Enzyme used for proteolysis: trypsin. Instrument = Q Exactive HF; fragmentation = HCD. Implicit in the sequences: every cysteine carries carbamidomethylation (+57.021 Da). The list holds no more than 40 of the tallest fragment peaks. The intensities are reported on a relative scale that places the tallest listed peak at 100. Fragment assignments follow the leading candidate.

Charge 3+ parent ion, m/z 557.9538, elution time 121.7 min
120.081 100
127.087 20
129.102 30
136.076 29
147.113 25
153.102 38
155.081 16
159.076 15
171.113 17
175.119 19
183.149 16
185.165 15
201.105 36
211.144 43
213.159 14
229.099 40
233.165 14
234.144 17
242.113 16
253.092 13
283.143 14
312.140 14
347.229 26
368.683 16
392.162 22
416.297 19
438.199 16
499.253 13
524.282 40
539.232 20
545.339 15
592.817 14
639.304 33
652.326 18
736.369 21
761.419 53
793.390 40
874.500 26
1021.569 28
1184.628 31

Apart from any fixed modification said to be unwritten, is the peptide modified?
No, none.

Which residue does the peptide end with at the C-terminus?
K, that is, lysine.

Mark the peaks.
120.081 = imm F; 129.102 = y1-H2O; 136.076 = imm Y; 147.113 = y1; 159.076 = b2; 242.113 = b3-H2O; 392.162 = PMY internal; 416.297 = y3; 539.232 = PMYF internal; 545.339 = y4; 592.817 = y9^2; 761.419 = y6; 874.500 = y7; 1021.569 = y8; 1184.628 = y9

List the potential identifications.
1. ASTPMYFLSEEIRK (prob. 99%)

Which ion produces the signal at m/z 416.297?
m/z 416.297 = y3; the last 3 residues (IRK), charge 1+.

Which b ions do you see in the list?
b2.

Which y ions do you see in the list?
y1, y3, y4, y6, y7, y8 and y9.